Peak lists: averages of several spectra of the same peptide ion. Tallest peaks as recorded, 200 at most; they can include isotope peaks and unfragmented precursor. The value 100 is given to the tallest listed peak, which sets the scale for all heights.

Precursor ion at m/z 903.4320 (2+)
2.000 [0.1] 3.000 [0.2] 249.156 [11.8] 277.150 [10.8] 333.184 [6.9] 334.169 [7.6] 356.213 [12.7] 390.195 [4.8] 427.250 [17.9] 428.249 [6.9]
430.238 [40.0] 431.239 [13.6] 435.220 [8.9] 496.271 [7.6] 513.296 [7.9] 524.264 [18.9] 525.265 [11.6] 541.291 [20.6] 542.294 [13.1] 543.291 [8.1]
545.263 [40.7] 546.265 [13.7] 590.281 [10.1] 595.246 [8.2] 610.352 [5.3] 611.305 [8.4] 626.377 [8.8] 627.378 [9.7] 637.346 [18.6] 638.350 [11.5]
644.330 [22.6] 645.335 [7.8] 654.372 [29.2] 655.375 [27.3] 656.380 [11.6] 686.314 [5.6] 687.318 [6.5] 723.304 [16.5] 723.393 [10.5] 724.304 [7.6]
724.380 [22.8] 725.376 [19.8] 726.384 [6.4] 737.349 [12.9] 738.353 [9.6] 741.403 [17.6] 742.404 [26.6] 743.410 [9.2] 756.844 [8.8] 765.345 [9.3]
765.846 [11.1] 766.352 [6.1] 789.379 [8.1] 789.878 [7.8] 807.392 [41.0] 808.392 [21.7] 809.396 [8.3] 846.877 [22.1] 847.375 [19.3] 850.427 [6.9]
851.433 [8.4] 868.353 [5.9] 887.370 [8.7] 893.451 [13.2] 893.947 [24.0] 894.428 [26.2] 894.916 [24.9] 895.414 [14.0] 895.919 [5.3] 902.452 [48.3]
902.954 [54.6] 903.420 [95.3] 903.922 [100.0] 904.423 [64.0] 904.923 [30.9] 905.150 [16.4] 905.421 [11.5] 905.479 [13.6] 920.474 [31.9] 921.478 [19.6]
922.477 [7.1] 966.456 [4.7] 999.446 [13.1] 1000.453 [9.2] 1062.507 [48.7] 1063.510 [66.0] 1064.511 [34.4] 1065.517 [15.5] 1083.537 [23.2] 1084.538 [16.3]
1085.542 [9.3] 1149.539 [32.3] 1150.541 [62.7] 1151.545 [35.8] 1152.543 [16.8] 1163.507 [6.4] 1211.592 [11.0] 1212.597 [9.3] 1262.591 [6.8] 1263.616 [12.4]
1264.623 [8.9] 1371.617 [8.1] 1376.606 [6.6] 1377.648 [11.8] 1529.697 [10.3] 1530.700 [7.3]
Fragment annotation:
- y2, 333.184
- y3, 430.238
- y4, 545.263
- y5, 644.330
- y6, 807.392
- y7, 920.474
- y8, 1083.537
- y9, 1211.592
- y10, 1371.617
- y10 2+, 686.314
- y12, 1529.697
- y12 2+, 765.345
- y13 2+, 846.877
- b2, 277.150
- b3, 334.169
- b4, 435.220
- b5, 595.246
- b6, 723.304
- b8, 999.446
- b11, 1376.606
- y6-H2O, 789.379
- b7-H2O, 868.353
- a2, 249.156
- precursor 2+, 903.420
- y3 iso1, 431.239
- y4 iso1, 546.265
- y5 iso1, 645.335
- b6 iso1, 724.304
- y12 2+ iso1, 765.846
- y12 2+ iso2, 766.352
- y6 iso1, 808.392
- y6 iso2, 809.396
- y13 2+ iso1, 847.375
- precursor 2+ iso1, 903.922
- precursor 2+ iso2, 904.423
- precursor 2+ iso3, 904.923
- y7 iso1, 921.478
- y7 iso2, 922.477
- b8 iso1, 1000.453
- y8 iso1, 1084.538
- y8 iso2, 1085.542
- y9 iso1, 1212.597
- y12 iso1, 1530.700
Possible peptides:
1) LYGTC(+57.02)QYLYVDPWK: near certain
PTMs: carbamidomethylation on C5
Cleavages seen: 12 of 13

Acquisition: Material from Zea mays was analysed. MS/MS fragmentation: CID.